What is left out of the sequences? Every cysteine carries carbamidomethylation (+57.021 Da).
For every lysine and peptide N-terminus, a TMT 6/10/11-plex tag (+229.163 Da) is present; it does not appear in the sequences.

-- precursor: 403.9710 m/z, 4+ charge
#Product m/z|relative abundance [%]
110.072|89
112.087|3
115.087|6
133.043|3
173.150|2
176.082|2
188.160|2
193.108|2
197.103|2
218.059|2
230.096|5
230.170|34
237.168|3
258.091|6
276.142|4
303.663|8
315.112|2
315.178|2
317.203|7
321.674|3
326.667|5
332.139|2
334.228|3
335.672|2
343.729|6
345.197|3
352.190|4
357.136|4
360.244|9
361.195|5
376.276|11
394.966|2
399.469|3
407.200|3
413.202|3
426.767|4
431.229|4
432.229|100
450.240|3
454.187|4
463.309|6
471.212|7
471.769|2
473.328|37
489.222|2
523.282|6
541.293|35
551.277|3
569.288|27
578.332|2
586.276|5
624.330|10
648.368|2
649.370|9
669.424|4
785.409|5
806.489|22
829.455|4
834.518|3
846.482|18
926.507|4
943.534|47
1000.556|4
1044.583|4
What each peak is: 376.28 is y1 +K, 473.33 is y2 +P, 237.17 is y2^2, 343.73 is y4^2 +GR, 846.48 is y5 +C, 943.53 is y6 +P, 1044.58 is y7 +T, 317.20 is b1 +S, 432.23 is b2 +D, 569.29 is b3 +H, 335.67 is b4^2 +T, 413.20 is b9^3, 669.42 is y4-17, 829.46 is y5-17, 926.51 is y6-17, 551.28 is b3-18, 276.14 is b3-18^2, 326.67 is b4-18^2, 541.29 is a3, 399.47 is precursor-18^4, 218.06 is internal CG, 230.10 is internal PC-28, 258.09 is internal PC, 315.11 is internal PCG, 471.21 is internal PCGR, 110.07 is H immonium, 112.09 is R-17 immonium, 133.04 is C(cam) immonium, 230.17 is cleaved tag
Matches:
* SDHTPCGRPK [99%]
Chemical formula: C62[13C]8H115N19[15N]2O20S; Error: -0.5 ppm; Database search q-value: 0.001; From protein: TGF-beta receptor type-2 (TGFBR2, P37173); Location: 363-372; Species: Homo sapiens; Specificity: one end was not made by the enzyme

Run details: The biological source of the sample is Homo sapiens. Recorded for this sample: material: lysate mix of HEK293, K-562, HepG2 cells and placenta; method: kinobeads pull-down, TMT labelled. The protease here was trypsin.